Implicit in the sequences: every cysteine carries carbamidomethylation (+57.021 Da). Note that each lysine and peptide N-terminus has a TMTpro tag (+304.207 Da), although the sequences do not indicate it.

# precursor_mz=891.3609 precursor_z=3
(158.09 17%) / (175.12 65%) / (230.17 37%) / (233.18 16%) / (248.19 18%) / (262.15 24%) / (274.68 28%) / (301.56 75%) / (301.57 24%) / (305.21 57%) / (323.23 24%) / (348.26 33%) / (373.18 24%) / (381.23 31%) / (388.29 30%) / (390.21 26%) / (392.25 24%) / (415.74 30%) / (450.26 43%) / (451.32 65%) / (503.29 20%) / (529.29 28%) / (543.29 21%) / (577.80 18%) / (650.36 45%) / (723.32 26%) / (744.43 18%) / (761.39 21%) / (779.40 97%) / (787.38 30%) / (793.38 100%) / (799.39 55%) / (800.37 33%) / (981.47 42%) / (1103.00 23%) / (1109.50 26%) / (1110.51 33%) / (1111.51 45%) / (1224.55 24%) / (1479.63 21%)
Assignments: 158.09 -> y1-NH3+, 175.12 -> y1+, 262.15 -> y2+, 274.68 -> b2++, 305.21 -> intact tag, 373.18 -> y3-NH3+, 381.23 -> b4++, 390.21 -> y3+, 392.25 -> b1+, 415.74 -> b5-H3PO4++, 503.29 -> y4+, 650.36 -> y5+, 744.43 -> b4-NH3+, 761.39 -> y6-H2O+, 779.40 -> y6+, 981.47 -> y8+, 1110.51 -> y9+, 1111.51 -> y9+ isotope, 1224.55 -> y11+, 1479.63 -> y14-H3PO4+
Putative peptide: SRVNS[+79.9663]S[+79.9663]GES[+79.9663]GGESDEFLQSR
Confidence: 0.99
Modified residues: phosphorylation on S5, phosphorylation on S6 and phosphorylation on S9
Formula: C92[13C]7H162N29[15N]2O49P3
Calculated mass: 2671.0526 Da
Cleavages seen: 12 of 19
Protein match: Eukaryotic translation initiation factor 5B (Eif5b, Q05D44)
Organism: Mus musculus
Order not shown by the fragments: V3-N4, S5-S9, S13-D14

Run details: Sample origin: Mus musculus. The protein sample was treated with trypsin for digestion. How were the spectra acquired? On Q Exactive HF, using HCD.